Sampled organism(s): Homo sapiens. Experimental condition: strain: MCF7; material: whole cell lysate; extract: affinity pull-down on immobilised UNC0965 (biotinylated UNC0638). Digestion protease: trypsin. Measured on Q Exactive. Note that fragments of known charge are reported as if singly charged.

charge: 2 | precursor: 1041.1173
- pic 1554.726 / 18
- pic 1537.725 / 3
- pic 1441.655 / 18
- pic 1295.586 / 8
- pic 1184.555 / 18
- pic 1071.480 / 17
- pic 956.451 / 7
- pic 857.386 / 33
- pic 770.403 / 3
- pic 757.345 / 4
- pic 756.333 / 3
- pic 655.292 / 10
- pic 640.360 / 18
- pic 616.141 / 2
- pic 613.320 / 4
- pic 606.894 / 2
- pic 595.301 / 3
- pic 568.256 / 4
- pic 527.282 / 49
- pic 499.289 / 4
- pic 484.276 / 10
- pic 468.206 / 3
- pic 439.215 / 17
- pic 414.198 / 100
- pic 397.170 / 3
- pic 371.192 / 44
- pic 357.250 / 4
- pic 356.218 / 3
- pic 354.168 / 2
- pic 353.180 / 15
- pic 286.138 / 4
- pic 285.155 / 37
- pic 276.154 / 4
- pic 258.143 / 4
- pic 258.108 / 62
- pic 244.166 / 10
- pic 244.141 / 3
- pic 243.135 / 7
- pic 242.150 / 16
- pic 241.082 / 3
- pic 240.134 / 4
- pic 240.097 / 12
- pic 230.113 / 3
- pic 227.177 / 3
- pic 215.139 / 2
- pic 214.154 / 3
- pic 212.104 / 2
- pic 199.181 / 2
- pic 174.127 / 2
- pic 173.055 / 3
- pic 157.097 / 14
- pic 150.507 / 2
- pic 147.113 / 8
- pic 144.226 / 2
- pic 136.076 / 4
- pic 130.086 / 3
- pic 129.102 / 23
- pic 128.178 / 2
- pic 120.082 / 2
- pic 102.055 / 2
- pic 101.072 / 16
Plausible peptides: {"EQILELVVLEQFVAILPK": "90%"}
PTMs: none
Molecular formula: C99H165N21O27
Theoretical neutral mass: 2080.2184 Da
Error: +0.8 ppm
Matched intensity: 33%
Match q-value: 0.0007
Neutral mass: 2080.220 Da
Identified fragments: immonium Q at 101.072, a1 at 102.055, immonium F at 120.082, y1-18 at 129.102, y1-17 at 130.086, y1 at 147.113, a2 at 230.113, b2-18 at 240.097, b2-17 at 241.082, y2 at 244.166, b2 at 258.108, b3-18 at 353.180, b3-17 at 354.168, int(ILE) at 356.218, y3 at 357.250, b3 at 371.192, b4 at 484.276, b5 at 613.320